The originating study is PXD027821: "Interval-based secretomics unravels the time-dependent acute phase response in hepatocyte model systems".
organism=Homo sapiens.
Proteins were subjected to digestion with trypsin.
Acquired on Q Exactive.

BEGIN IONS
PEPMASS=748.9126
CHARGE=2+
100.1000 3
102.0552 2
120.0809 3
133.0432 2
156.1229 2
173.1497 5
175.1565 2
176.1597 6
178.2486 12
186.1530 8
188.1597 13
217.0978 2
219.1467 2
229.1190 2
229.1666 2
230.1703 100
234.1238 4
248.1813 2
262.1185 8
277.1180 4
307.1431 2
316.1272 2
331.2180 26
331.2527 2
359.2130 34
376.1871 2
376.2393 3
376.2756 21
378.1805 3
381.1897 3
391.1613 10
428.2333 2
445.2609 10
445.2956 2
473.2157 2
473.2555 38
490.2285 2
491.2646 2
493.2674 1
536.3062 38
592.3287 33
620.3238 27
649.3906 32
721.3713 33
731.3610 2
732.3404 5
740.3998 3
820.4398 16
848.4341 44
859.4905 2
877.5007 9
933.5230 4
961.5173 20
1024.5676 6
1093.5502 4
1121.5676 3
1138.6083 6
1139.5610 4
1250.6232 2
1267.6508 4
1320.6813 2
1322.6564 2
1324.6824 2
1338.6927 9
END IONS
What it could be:
#1 [TMT6plex]-ENFEVLC[Carbamidomethyl]K[TMT6plex], 99%
Modified residues: a TMT 6/10/11-plex tag on the N-terminus, carbamidomethylation on C7 and a TMT 6/10/11-plex tag on K8; Elemental formula: C61[13C]8H111N13[15N]2O19S; Matched intensity: 78%; Backbone bonds with an ion: 6 of 7; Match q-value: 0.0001; Taxon: Bos taurus; Precursor neutral mass: 1495.811 Da; Stretches of unproven order: E4-V5
Peaks accounted for: {"376.2756": "y(1)", "536.3062": "y(2)", "649.3906": "y(3)", "877.5007": "y(5)", "1024.5676": "y(6)", "1138.6083": "y(7)", "359.2130": "b(1)", "473.2555": "b(2)", "620.3238": "b(3)", "848.4341": "b(5)", "961.5173": "b(6)", "859.4905": "y(5)-H2O", "731.3610": "b(4)-H2O", "732.3404": "b(4)-NH3", "331.2180": "a(1)", "445.2609": "a(2)", "592.3287": "a(3)", "820.4398": "a(5)", "933.5230": "a(6)", "740.3998": "p-NH3²⁺", "229.1190": "int. EV", "234.1238": "int. NF-CO", "262.1185": "int. NF", "277.1180": "int. FE", "376.1871": "int. FEV", "391.1613": "int. NFE", "490.2285": "int. NFEV", "102.0552": "imm E", "120.0809": "imm F", "133.0432": "imm C(cam)", "230.1703": "cleaved tag"}